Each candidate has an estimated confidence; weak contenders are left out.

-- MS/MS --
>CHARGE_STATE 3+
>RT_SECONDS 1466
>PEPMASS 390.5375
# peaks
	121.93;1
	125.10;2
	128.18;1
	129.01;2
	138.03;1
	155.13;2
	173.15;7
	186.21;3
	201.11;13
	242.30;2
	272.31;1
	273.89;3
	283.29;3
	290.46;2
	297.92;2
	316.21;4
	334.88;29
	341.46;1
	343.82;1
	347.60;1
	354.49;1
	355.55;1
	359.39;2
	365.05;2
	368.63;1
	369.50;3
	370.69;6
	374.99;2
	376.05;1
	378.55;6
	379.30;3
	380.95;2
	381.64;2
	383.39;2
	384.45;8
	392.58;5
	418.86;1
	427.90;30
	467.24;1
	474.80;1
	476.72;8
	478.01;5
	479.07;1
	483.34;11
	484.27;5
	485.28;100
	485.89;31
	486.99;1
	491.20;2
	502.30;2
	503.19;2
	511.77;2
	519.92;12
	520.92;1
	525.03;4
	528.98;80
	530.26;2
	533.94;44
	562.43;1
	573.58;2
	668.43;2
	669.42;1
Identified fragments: [(483.34, "y4+"), (668.43, "y6+"), (334.88, "y6++"), (427.90, "y8++"), (485.28, "y9++"), (528.98, "y10++"), (201.11, "b2+"), (316.21, "b3+"), (502.30, "b5+"), (519.92, "y10-H2O++"), (173.15, "a2+"), (669.42, "y6+ isotope")]
Top candidate: LSDAN(deam)GKPNPR
How sure: 95%
Mods: deamidation on N5; Formula: C48H80N16O18; Theoretical neutral mass: 1168.5837 Da; Precursor error: +6.0 ppm; Share of listed intensity explained: 61%; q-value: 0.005; Organism: Rhizobium leguminosarum; Measured neutral mass: 1168.591 Da; Order taken from the database: A4-N5, G6-K7, P8-R11

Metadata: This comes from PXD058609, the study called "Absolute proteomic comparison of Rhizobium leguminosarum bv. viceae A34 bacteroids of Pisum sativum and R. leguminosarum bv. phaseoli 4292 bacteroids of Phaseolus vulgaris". Recorded for this sample: material: root nodule bacteroids. Proteolysis: trypsin. Instrument = LTQ Orbitrap; fragmentation = CID. Fragments were measured at unit resolution, so match them within 0.5 m/z.